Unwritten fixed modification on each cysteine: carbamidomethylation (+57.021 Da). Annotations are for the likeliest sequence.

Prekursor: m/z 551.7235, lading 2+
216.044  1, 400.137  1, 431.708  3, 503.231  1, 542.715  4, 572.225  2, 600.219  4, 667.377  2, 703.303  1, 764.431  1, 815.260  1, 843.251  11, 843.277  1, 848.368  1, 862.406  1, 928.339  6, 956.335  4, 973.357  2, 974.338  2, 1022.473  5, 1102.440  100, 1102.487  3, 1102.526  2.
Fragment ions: 1102.440: parent | 843.251: b5 | 928.339: a6 | 956.335: b6 | 542.715: parent-H2O++ | 600.219: b4 | 572.225: a4 | 503.231: y3 | 216.044: a1 | 703.303: y5 | 815.260: a5 | 400.137: b2
Best hit: Y[+79.9663]REAY[+79.9663]LK, probability 99%
Calculated mass: 1101.4297 Da
Cleavages seen: 4 of 6
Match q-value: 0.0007
Protein match: KRR1 small subunit processome component homolog (KRR1, Q13601)
Residues the ladder does not order: Y1-R2, E3-A4

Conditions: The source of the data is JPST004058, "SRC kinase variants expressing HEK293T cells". Sample from Homo sapiens. The sample: strain: HEK293T; material: cell lysate; extract: TiO2 phosphopeptide enrichment. The peptides come from proteins digested with trypsin.